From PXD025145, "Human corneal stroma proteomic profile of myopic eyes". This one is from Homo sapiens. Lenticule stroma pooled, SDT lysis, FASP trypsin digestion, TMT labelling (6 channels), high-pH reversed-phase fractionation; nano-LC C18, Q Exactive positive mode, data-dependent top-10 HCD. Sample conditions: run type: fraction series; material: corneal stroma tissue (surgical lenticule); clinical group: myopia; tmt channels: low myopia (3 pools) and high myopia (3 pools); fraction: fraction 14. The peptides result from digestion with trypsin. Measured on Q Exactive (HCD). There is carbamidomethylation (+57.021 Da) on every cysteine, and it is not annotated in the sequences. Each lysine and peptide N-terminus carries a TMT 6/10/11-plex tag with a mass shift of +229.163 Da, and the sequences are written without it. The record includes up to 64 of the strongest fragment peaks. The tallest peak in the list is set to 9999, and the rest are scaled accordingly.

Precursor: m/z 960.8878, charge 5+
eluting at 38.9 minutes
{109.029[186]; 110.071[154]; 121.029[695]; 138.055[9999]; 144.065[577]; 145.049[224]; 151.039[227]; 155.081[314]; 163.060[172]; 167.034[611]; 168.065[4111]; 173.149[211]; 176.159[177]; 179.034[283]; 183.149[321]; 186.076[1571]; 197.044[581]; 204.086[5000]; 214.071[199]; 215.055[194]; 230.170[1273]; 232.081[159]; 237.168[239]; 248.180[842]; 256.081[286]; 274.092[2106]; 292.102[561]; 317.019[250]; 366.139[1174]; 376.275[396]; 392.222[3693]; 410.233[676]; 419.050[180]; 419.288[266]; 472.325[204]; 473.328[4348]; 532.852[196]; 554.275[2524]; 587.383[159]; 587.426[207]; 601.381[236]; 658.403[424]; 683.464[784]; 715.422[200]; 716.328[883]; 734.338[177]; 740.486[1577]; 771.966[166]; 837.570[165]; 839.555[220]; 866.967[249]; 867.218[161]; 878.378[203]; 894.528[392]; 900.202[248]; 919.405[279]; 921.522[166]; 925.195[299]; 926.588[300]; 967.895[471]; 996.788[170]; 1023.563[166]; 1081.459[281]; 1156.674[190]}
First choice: KLHINHNNLTESVGPLPK carrying about 2102 Da of N-glycan of unsettled composition
Probability: 90%
Other contenders: none close
Observed mass: 4799.403 Da
Assignments:
H immonium	110.071
HexNAc fragment	138.055
HexNAc fragment	144.065
int(GP)	155.081
HexNAc-2H2O	168.065
HexNAc-H2O	186.076
HexNAc	204.086
whole tag	230.170
y2++	237.168
HexHexNAc	366.139
y1	376.275
b3++	419.288
y2	473.328
b5++	532.852
b1	587.426
b6++	601.381
b7++	658.403
y4	683.464
b8++	715.422
y5	740.486
b9++	771.966
b3	837.570
y6	839.555
Y0+++	900.202
b12-H2O++	921.522
y7	926.588
Y1+++	967.895
y9	1156.674